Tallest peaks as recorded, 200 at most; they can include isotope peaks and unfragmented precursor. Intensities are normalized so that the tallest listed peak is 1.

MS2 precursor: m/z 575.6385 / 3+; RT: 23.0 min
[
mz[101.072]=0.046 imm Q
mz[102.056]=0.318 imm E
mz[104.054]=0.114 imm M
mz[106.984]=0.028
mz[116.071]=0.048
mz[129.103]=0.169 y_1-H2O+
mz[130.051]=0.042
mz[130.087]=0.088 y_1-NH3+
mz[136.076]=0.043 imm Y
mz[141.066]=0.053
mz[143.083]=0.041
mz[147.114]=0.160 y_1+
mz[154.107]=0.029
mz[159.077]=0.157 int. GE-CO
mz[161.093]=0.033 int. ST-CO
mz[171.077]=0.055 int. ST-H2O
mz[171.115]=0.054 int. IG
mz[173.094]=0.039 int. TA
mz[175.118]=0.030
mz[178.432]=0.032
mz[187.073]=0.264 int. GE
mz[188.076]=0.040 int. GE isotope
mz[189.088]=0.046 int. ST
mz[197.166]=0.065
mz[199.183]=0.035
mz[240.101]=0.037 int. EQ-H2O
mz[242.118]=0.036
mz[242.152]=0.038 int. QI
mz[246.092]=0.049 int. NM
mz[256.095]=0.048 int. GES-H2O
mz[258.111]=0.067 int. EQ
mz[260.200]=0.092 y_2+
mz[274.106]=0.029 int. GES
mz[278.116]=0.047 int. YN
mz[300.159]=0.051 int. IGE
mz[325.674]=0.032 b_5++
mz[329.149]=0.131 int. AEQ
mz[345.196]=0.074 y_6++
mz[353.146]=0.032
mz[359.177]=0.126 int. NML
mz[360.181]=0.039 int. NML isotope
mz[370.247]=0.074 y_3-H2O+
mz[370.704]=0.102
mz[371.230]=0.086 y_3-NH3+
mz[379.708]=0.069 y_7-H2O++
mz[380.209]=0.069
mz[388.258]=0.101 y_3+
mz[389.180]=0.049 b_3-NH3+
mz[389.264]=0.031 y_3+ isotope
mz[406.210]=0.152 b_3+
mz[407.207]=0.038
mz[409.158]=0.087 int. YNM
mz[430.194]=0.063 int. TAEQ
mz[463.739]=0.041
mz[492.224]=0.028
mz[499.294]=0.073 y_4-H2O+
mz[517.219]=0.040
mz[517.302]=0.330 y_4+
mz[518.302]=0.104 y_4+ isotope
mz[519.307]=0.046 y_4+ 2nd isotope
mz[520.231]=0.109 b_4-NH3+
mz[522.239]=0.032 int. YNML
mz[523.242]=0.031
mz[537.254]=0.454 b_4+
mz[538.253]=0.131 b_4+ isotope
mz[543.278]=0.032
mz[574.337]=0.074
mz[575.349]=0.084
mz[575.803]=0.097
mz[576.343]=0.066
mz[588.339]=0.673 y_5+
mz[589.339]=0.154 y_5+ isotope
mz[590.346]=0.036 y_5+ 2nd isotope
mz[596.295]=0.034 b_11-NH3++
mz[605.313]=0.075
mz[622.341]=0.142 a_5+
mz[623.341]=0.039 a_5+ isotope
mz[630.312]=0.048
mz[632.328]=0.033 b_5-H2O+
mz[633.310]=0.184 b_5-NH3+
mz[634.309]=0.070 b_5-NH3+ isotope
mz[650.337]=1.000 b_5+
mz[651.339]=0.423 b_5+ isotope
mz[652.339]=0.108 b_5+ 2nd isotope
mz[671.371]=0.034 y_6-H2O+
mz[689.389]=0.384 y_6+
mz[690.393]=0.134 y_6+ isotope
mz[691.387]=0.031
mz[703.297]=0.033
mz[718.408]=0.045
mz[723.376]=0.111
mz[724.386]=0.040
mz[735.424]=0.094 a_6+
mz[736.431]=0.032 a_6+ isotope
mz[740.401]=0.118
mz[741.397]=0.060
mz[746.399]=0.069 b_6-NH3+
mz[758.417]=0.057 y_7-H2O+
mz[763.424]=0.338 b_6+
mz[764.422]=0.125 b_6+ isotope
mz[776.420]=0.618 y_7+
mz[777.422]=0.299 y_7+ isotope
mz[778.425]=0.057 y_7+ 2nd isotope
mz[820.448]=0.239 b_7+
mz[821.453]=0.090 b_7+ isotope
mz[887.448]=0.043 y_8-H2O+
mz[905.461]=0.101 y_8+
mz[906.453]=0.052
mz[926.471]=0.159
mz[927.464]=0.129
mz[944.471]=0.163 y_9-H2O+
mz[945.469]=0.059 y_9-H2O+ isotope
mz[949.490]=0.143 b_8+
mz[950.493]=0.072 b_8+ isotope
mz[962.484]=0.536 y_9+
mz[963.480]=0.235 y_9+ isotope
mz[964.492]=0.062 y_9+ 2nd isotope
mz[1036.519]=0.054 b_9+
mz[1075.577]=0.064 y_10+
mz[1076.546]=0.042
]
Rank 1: KYNMLIGESTAEQIK [0.99]
Formula: C75H125N19O25S | Calculated mass: 1723.8815 Da | Bond coverage: 12 of 14 | Source protein: Cell shape-determining protein MreB (mreB, A0A4P6HS81) | Residues the ladder does not order: K1-N3

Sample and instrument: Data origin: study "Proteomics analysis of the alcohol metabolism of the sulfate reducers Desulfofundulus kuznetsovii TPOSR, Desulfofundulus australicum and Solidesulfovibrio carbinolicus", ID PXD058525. Sample details: material: cells; genotype: wild type; treatment: electron donor: ethanol; dose: 20 mM; medium: sulfate basal medium with cobalt and vitamin B12; time: mid-exponential phase. Enzyme: trypsin. The peptide ions were fragmented by HCD; the mass spectrometer was Orbitrap Exploris 480.